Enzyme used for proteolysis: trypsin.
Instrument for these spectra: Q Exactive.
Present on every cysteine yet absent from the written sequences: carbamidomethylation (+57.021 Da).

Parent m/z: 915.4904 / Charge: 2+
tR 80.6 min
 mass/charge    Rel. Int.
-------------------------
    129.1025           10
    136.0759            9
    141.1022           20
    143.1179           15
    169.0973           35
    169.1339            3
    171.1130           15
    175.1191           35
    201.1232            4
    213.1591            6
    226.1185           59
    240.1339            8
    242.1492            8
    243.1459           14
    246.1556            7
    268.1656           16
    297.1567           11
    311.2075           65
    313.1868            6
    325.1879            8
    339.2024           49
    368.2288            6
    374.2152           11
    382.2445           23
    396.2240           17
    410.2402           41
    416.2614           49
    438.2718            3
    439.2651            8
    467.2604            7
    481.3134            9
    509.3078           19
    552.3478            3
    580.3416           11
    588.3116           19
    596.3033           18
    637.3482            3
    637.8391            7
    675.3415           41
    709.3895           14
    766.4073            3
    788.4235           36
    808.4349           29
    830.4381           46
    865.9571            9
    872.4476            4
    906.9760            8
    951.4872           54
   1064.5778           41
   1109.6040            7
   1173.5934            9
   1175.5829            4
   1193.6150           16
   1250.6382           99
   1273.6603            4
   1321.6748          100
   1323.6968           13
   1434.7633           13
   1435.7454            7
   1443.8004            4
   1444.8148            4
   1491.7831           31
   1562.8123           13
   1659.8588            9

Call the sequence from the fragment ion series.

From precursor m/z 915.4904 and charge 2+, the neutral mass comes to 1828.966 Da.

y series, C-terminal end first, starting from the mass of water plus a proton (19.018):
y1 175.1191: +156.1013 = R
y2 246.1556: +71.0365 = A
y4 416.2614: +170.1058 = a gap consistent with A + V, or G + L/I
y6 588.3116: +172.0502 = a gap consistent with D + G
y7 675.3415: +87.0299 = S
y8 788.4235: +113.0820 = L/I
y9 951.4872: +163.0637 = Y
y10 1064.5778: +113.0906 = L/I
y11 1193.6150: +129.0372 = E
y12 1250.6382: +57.0232 = G
y13 1321.6748: +71.0366 = A
y14 1434.7633: +113.0885 = L/I
y15 1491.7831: +57.0198 = G
y16 1562.8123: +71.0292 = A
y17 1659.8588: +97.0465 = P
From the final y ion to the full peptide (MH+): 170.11 = a gap consistent with A + V, or G + L/I

Take a proton (1.007) as the start and read the b series from the N-terminus:
b2 171.1130: +170.1057 = a gap consistent with A + V, or G + L/I
b3 268.1656: +97.0526 = P
b4 339.2024: +71.0368 = A
b5 396.2240: +57.0216 = G
b6 509.3078: +113.0838 = L/I
b7 580.3416: +71.0338 = A
b 766.4073: +186.0657 = a gap consistent with W, or A + D, or E + G

The steps fix {170.1057}PAGLAGELYLS{172.0502}{170.1058}AR, where a mass stands for residues that they leave open. Leu and Ile weigh the same, so both are written L.

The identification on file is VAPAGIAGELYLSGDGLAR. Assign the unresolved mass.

VA accounts for the 170.1057 gap (calc. 170.106).
GD accounts for the 172.0502 gap (calc. 172.048).
GL accounts for the 170.1058 gap (calc. 170.106).
Calculated mass 1828.968 Da; observed 1828.966 Da.

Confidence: 99%
Peak identities:
1321.6748,y13
1250.6382,y12
311.2075,a4
226.1185,internal PAG
951.4872,y9
339.2024,b4
416.2614,y4
830.4381,y17^2
675.3415,y7
1064.5778,y10
410.2402,internal PAGIA
788.4235,y8
175.1191,y1
169.0973,internal AP
1491.7831,y15
141.1022,internal AP-CO
509.3078,b6
588.3116,y6
396.2240,b5
1193.6150,y11
268.1656,b3
143.1179,a2
171.1130,b2
1562.8123,y16
1434.7633,y14
297.1567,internal APAG
580.3416,b7
1659.8588,y17
136.0759,imm. Y
865.9571,y18^2
481.3134,a6
240.1339,internal APA
242.1492,internal AGI
906.9760,precursor-NH3^2
467.2604,internal PAGIAG
246.1556,y2
368.2288,a5
313.1868,internal AGIA
201.1232,internal LS
552.3478,a7
766.4073,b9